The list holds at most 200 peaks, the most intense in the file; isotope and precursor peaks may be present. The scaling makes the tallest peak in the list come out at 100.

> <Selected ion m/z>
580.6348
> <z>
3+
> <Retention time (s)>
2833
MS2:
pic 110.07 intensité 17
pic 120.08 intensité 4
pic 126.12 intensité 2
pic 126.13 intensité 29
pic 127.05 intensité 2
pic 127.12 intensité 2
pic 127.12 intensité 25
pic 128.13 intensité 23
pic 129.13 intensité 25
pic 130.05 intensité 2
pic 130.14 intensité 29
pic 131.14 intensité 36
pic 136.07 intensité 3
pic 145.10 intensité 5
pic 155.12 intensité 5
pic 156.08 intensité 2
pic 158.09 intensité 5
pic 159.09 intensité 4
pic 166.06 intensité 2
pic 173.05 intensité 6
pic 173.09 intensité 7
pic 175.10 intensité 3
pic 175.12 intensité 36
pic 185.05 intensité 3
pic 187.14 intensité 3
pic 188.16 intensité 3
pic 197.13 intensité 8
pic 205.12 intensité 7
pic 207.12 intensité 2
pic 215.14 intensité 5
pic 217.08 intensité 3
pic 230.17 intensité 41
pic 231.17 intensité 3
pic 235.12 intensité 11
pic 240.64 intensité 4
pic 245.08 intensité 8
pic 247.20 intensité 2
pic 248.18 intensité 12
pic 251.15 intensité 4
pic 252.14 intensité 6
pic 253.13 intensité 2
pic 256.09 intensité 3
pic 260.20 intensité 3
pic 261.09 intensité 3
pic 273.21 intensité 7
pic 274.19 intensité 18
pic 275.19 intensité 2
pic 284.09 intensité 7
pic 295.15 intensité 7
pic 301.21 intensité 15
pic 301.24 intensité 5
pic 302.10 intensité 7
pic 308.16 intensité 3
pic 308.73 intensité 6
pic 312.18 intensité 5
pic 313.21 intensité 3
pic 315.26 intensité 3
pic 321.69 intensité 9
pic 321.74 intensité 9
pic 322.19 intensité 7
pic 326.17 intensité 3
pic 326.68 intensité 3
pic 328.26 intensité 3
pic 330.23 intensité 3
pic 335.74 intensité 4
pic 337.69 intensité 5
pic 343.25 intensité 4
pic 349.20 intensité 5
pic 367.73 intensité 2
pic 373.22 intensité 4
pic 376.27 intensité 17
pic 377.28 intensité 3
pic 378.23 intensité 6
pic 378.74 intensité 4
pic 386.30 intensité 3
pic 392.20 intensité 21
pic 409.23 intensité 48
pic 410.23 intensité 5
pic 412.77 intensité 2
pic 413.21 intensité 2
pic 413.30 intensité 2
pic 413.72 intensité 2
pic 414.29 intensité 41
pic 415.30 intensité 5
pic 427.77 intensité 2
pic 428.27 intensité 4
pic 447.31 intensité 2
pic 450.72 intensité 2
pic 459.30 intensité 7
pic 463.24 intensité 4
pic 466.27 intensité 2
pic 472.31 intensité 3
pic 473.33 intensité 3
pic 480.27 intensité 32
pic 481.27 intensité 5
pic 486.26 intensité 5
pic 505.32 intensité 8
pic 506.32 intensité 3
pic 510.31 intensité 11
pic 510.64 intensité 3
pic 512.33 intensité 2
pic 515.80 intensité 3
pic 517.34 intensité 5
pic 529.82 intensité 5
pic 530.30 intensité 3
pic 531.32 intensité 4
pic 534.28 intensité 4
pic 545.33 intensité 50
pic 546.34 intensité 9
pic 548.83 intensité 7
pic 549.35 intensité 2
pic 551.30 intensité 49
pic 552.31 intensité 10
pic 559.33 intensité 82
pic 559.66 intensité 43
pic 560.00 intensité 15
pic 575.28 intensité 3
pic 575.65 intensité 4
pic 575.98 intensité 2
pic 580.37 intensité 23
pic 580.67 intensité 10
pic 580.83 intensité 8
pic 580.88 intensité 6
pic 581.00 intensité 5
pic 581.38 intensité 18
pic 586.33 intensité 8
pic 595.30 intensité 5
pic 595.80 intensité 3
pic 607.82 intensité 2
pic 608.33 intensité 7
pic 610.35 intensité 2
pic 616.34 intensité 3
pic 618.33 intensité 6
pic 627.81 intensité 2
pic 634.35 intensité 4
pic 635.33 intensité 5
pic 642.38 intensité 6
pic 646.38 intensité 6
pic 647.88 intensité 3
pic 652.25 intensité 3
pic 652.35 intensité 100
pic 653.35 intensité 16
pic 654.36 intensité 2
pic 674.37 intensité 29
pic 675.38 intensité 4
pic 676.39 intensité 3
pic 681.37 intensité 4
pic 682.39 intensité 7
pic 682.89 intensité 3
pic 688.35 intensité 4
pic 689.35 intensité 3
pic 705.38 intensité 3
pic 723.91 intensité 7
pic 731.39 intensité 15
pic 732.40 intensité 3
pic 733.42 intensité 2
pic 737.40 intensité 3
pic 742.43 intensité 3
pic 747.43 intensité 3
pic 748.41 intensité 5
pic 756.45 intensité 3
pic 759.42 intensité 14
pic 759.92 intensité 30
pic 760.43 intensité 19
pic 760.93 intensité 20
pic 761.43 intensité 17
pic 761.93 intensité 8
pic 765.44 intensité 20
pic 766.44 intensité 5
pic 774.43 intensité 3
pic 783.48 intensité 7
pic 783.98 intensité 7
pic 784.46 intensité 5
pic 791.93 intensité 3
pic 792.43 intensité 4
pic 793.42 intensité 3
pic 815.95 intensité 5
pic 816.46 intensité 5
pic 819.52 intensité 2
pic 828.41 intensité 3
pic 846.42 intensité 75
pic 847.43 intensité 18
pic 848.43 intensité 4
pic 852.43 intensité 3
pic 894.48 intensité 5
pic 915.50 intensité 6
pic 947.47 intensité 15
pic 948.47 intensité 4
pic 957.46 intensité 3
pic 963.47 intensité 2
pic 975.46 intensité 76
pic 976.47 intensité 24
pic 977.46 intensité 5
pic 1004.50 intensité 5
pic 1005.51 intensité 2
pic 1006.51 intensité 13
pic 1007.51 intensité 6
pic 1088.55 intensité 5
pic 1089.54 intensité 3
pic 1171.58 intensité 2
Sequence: (tmt)-ALMEGDEITAAPHR (0.99)
Modified residues: a TMT 6/10/11-plex tag on the N-terminus; Molecular formula: C71[13C]4H123N20[15N]O24S; Calculated mass: 1738.8875 Da; Precursor mass error: -2.8 ppm; Intensity explained: 59%; Bond coverage: 13 of 13; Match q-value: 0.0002; From protein: Cilia- and flagella-associated protein 410 (Cfap410, Q8C6G1); Location: 134-147; Observed mass: 1738.883 Da
Marked peaks: 652.35 y6, 975.46 b7, 846.42 b6, 545.33 b3, 551.30 y5, 409.23 y3, 414.29 b2, 230.17 intact tag, 131.14 reporter ion, 175.12 y1, 480.27 y4, 126.13 reporter ion, 130.14 reporter ion, 674.37 b4, 127.12 reporter ion, 129.13 reporter ion, 976.47 b7 isotope, 128.13 reporter ion, 392.20 y3-NH3, 765.44 y7, 847.43 b6 isotope, 110.07 immonium H, 653.35 y6 isotope, 731.39 b5, 301.21 b1, 947.47 a7, 235.12 internal-PH, 552.31 y5 isotope, 546.34 b3 isotope, 245.08 internal-DE, 197.13 internal-IT-H2O, 302.10 internal-EGD, 173.09 internal-TA, 284.09 internal-EGD-H2O, 273.21 a1, 295.15 y2-NH3, 205.12 y3++, 646.38 a4, 173.05 internal-GD, 894.48 y8, 481.27 y4 isotope, 635.33 y6-NH3, 145.10 internal-TA-CO, 215.14 internal-IT, 977.46 b7 2nd isotope, 312.18 y2, 158.09 y1-NH3, 1088.55 b8, 748.41 y7-NH3, 766.44 y7 isotope, 410.23 y3 isotope, 517.34 a3, 415.30 b2 isotope, 848.43 b6 2nd isotope, 463.24 y4-NH3, 675.38 b4 isotope, 240.64 y4++, 634.35 y6-H2O, 948.47 a7 isotope, 534.28 y5-NH3, 732.40 b5 isotope, 326.68 y6++, 386.30 a2, 957.46 b7-H2O, 217.08 internal-DE-CO, 828.41 b6-H2O, 676.39 b4 2nd isotope, 187.14 internal-IT-CO, 261.09 internal-ME, 231.17 intact tag isotope, 654.36 y6 2nd isotope, 207.12 internal-PH-CO, 1171.58 b9-H2O, 126.12 reporter ion

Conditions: The study covers Homo sapiens and Mus musculus. Experimental condition: method: TMT isobaric labelling, high pH reversed-phase fractionation, nanoLC-MS/MS DDA; fraction: fraction 7. Cleavage enzyme: trypsin. Fragmentation used: HCD.